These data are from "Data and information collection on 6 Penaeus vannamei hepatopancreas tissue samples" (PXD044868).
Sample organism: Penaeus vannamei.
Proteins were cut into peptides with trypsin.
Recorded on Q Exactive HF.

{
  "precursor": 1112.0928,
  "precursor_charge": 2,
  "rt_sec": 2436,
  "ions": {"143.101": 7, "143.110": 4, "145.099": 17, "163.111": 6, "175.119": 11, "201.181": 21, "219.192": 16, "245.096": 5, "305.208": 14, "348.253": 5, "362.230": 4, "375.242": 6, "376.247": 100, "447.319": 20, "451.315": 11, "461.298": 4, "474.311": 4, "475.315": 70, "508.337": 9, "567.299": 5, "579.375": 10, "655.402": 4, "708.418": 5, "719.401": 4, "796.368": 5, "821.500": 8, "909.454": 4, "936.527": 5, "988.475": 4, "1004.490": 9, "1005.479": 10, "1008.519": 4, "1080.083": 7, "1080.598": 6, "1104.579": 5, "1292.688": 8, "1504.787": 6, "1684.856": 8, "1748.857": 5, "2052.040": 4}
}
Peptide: (+304.21)-AVPM(+15.99)PDGLADDIEAGK(+304.21)
Confidence: 0.99
Calculated mass: 2222.1714 Da
Precursor mass error: -0.2 ppm
Matched intensity: 67%
Bond coverage: 10 of 15
Residues whose order the peaks leave open: P3-M4, P5-D6, G7-D10
Annotated peaks: b1 at 376.247, b2 at 475.315, a2 at 447.319, whole tag at 305.208, y1 at 451.315, y3 at 579.375, y2 at 508.337, y5 at 821.500, y10 at 1292.688, y14-CH4SO at 1684.856, parent-CH4SO(2+) at 1080.083, y12 at 1504.787, a1 at 348.253, y8-H2O at 1104.579, int(PM(+15.99)) at 245.096, y4 at 708.418, y14 at 1748.857, y6 at 936.527, b4 at 719.401, b4-CH4SO at 655.402